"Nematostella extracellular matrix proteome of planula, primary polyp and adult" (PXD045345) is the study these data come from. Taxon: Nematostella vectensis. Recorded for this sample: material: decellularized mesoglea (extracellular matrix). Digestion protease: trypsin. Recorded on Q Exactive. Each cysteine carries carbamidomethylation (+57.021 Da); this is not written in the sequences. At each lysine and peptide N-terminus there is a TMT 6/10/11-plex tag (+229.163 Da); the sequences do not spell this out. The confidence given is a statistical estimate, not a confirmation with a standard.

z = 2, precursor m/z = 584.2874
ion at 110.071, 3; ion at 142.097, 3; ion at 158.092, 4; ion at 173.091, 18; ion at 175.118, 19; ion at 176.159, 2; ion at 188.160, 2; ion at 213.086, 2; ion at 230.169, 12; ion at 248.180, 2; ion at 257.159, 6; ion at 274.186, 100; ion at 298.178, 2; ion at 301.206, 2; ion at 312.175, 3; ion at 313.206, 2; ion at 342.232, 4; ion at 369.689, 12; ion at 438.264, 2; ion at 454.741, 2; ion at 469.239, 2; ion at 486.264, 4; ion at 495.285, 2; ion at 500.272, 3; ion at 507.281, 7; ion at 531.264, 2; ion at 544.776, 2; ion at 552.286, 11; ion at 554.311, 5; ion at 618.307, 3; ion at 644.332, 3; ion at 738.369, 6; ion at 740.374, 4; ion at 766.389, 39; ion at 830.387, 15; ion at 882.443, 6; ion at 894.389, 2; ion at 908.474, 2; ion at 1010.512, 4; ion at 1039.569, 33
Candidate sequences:
1) M(ox)M(ox)GTPDVR: 99%
Calculated monoisotopic mass: 1166.5627 Da | Mass error: -2.1 ppm | Explained intensity: 50% | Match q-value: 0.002 | Species: Nematostella vectensis | Precursor neutral mass: 1166.560 Da | Stretches of unproven order: M1-M2, G3-T4, P5-D6
Fragment ions: 175.118: y1, 274.186: y2, 486.264: y4, 644.332: y6, 894.389: b6, 158.092: y1-NH3, 257.159: y2-NH3, 469.239: y4-NH3, 618.307: b4-CH4SO, 830.387: b6-CH4SO, 552.286: parent-CH4SO^2, 230.169: whole tag